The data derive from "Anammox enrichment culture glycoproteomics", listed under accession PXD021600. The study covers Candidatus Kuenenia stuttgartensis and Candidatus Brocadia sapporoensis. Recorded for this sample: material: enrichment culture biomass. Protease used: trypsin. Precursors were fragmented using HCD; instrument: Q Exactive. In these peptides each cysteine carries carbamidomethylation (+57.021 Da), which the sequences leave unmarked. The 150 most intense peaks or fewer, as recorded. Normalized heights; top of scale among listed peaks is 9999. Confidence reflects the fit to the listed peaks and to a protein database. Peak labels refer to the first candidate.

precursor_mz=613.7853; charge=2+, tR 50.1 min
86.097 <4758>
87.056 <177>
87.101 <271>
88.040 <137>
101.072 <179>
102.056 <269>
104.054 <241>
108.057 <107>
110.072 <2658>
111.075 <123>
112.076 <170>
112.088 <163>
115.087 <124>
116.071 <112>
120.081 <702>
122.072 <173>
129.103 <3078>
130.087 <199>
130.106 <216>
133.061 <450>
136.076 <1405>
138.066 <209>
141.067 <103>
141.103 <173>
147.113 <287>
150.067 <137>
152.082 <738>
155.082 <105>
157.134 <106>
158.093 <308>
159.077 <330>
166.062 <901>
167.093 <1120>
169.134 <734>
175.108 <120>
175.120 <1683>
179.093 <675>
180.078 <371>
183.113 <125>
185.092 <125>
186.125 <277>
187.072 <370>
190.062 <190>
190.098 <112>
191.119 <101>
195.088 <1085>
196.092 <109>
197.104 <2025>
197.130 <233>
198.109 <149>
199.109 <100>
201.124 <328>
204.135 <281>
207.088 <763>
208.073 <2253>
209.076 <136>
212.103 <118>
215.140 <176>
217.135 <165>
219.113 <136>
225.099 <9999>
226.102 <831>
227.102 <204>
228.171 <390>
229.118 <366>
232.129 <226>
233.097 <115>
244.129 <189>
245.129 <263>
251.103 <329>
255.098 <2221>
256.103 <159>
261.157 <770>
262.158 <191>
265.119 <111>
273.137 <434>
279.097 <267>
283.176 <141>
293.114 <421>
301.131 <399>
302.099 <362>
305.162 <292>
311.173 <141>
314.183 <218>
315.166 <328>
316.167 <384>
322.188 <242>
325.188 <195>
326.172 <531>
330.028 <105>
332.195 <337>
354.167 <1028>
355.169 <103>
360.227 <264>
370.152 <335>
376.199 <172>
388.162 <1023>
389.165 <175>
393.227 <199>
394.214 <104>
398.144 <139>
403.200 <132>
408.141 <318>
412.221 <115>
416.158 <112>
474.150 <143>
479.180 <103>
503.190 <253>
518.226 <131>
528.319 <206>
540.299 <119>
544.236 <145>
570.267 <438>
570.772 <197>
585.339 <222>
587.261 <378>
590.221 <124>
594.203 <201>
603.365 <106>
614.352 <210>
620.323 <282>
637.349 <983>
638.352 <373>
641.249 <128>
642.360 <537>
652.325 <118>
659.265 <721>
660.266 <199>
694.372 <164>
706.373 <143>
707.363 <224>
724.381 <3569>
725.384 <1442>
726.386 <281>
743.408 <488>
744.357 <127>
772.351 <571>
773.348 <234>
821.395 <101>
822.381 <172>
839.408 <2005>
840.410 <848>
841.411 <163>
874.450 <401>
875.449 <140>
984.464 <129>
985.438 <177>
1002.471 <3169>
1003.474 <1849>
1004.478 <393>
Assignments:
88.04	D immonium
110.07	H immonium
111.08	H immonium isotope
112.09	R-17 immonium
120.08	F immonium
136.08	Y immonium
158.09	y(1)-17
175.12	y(1)
185.09	internal-SP
191.12	internal-FA-28
197.10	a(2)
198.11	a(2) isotope
207.09	b(2)-18
217.14	internal-PF-28
219.11	internal-FA
225.10	b(2)
226.10	b(2) isotope
245.13	internal-PF
251.10	internal-YD-28
273.14	internal-HY-28
279.10	internal-YD
301.13	internal-HY
305.16	y(2)-17
316.17	internal-PFA
322.19	y(2)
370.15	b(3)-18
376.20	y(3)-17
388.16	b(3)
389.17	b(3) isotope
393.23	y(3)
403.20	internal-SPFA
416.16	internal-HYD
503.19	b(4)
540.30	y(4)
570.27	y(9)(2+)
570.77	y(9)(2+) isotope
590.22	b(5)
620.32	y(5)-17
637.35	y(5)
638.35	y(5) isotope
706.37	y(6)-18
724.38	y(6)
725.38	y(6) isotope
726.39	y(6) 2nd isotope
821.40	y(7)-18
822.38	y(7)-17
839.41	y(7)
840.41	y(7) isotope
841.41	y(7) 2nd isotope
984.46	y(8)-18
985.44	y(8)-17
1002.47	y(8)
1003.47	y(8) isotope
1004.48	y(8) 2nd isotope
Shortlist: {"SHYDSPFAFR": "near certain, 99%"}
Modifications: none | Monoisotopic mass: 1225.5516 Da | Backbone bonds with an ion: 9 of 9 | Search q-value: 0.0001 | From protein: Hydrazine synthase subunit alpha (kuste2861, Q1Q0T2) | Residues the ladder does not order: none